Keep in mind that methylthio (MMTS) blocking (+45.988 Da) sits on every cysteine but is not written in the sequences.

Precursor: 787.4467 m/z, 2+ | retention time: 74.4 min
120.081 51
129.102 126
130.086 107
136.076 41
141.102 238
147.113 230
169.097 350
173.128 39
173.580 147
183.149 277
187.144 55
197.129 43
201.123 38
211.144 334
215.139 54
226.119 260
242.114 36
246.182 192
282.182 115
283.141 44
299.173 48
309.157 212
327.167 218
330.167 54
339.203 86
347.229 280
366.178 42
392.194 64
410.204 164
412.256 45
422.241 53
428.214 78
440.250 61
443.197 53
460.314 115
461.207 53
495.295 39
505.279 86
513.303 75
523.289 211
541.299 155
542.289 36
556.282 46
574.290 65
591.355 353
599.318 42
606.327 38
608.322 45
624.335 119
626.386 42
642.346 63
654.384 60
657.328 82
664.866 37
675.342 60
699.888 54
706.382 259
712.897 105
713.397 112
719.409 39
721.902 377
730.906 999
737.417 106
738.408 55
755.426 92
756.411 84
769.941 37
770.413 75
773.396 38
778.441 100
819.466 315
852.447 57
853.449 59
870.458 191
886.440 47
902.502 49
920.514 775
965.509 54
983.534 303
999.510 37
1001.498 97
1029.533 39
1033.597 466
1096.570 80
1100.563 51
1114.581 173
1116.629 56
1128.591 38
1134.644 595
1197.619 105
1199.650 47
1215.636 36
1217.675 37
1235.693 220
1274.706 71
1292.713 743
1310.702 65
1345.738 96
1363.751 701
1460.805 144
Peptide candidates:
- IPAGTTLTLDMLTVK | firm, 99%
Chemical formula: C70H124N16O22S; Mass error: -0.5 ppm; Matched intensity: 78%; Cleavages seen: 14 of 14; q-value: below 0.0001; Observed mass: 1572.879 Da
Peaks accounted for:
m/z 129.102: y1-H2O
m/z 130.086: y1-NH3
m/z 141.102: int PA-CO
m/z 147.113: y1
m/z 169.097: int PA
m/z 173.128: int TV-CO
m/z 183.149: a2
m/z 187.144: int TL-CO
m/z 197.129: int TL-H2O
m/z 201.123: int TV
m/z 211.144: b2
m/z 215.139: int TL
m/z 226.119: int PAG
m/z 246.182: y2
m/z 282.182: b3
m/z 327.167: int PAGT
m/z 330.167: int TLD
m/z 339.203: b4
m/z 347.229: y3
m/z 412.256: a5
m/z 422.241: b5-H2O
m/z 428.214: int PAGTT
m/z 440.250: b5
m/z 460.314: y4
m/z 461.207: int TLDM
m/z 513.303: a6
m/z 523.289: b6-H2O
m/z 541.299: b6
m/z 591.355: y5
m/z 626.386: a7
m/z 654.384: b7
m/z 706.382: y6
m/z 721.902: y14-H2O++
m/z 730.906: y14++
m/z 737.417: b8-H2O
m/z 755.426: b8
m/z 778.441: precursor-H2O++
m/z 819.466: y7
m/z 902.502: y8-H2O
m/z 920.514: y8
m/z 983.534: b10
m/z 1033.597: y9
m/z 1096.570: b11-H2O
m/z 1114.581: b11
m/z 1116.629: y10-H2O
m/z 1134.644: y10
m/z 1217.675: y11-H2O
m/z 1235.693: y11
m/z 1274.706: y12-H2O
m/z 1292.713: y12
m/z 1310.702: b13-H2O
m/z 1345.738: y13-H2O
m/z 1363.751: y13
m/z 1460.805: y14

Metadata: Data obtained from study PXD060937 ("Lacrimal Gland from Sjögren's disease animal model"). Organism(s): Mus musculus. Lacrimal glands lysed in 8 M urea buffer, sonicated; 200 µg protein digested with trypsin/Lys-C on S-Trap; nanoLC (C18, 120 min gradient) on Orbitrap Fusion, DDA top-20 HCD, label-free quantitation. Sample conditions: material: lacrimal gland; strain: BALB/c; health: healthy control; time: 38 weeks of age; extract: urea lysate, S-Trap tryptic digest. Enzyme: trypsin. The instrument in this experiment was Orbitrap Fusion ETD; ions were fragmented by HCD.